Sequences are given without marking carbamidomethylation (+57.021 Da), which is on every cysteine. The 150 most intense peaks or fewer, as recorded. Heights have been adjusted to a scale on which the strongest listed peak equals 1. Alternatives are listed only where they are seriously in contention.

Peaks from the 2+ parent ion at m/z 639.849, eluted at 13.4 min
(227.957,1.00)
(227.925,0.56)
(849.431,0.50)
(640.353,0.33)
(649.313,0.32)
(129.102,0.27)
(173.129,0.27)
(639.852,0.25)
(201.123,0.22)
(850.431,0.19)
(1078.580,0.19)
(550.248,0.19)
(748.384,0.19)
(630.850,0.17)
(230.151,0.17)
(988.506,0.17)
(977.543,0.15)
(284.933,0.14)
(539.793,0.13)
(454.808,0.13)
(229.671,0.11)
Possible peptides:
#1 TVTKTVVGSDGSK 0.99
Modifications: none
Theoretical neutral mass: 1277.6827 Da
Explained intensity: 63%
Backbone bonds with an ion: 6 of 12
Measured neutral mass: 1277.683 Da
Residues whose order the peaks leave open: T1-V2, G8-K13
Explained peaks: y6 550.25, y7 649.31, y8 748.38, y9 849.43, y10 977.54, y11 1078.58, y11^2+ 539.79, b2 201.12, y1-18 129.10, a2 173.13, prec-18^2+ 630.85, prec^2+ 639.85, int. TK 230.15, prec^2+ isotope 640.35, y9 isotope 850.43

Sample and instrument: Organisms in this study: Mus musculus and Heterocephalus glaber. The proteins underwent trypsin digestion. For these measurements the instrument was Orbitrap Exploris 480 and fragmentation was done by HCD.